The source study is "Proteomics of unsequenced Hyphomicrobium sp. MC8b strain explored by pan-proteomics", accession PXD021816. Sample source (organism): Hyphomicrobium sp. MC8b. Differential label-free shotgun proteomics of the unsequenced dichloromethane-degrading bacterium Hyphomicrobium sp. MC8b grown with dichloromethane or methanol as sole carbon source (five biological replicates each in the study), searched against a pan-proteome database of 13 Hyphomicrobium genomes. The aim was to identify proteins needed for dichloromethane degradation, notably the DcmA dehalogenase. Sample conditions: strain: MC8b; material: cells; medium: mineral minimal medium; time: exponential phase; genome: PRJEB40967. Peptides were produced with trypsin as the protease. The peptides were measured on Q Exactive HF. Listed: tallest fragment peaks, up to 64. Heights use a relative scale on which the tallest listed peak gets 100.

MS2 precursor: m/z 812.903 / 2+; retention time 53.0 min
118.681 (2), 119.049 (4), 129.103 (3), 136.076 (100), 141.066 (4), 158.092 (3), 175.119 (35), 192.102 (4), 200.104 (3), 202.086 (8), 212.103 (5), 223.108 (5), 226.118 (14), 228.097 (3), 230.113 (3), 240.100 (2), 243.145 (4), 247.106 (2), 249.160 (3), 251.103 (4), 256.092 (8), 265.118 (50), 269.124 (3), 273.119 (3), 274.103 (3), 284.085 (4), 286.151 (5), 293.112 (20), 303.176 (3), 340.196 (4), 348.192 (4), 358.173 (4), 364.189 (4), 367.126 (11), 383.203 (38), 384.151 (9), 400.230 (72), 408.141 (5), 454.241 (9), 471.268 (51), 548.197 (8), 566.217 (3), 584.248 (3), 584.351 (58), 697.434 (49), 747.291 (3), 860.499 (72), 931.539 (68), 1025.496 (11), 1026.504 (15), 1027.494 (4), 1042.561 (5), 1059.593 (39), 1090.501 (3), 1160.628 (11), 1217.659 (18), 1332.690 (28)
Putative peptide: YEDGTQAYILAPQR
Chance of being right: 99%
Observed mass: 1623.791 Da; Order not shown by the fragments: Y1-E2, G4-T5
Marked peaks:
* 136.076 = immonium Y
* 400.230 = y3
* 860.499 = y7
* 931.539 = y8
* 584.351 = y5
* 471.268 = y4
* 265.118 = a2
* 697.434 = y6
* 1059.593 = y9
* 383.203 = y3-NH3
* 175.119 = y1
* 1332.690 = y12
* 293.112 = b2
* 1217.659 = y11
* 226.118 = PQ internal
* 454.241 = y4-NH3
* 256.092 = DGT-H2O internal
* 548.197 = b5-H2O
* 212.103 = TQ-H2O internal
* 1042.561 = y9-NH3
* 408.141 = b3
* 286.151 = y2-NH3
* 348.192 = AYI internal
* 358.173 = GTQA internal
* 274.103 = DGT internal
* 230.113 = TQ internal
* 747.291 = b7-H2O
* 200.104 = QA internal
* 303.176 = y2
* 158.092 = y1-NH3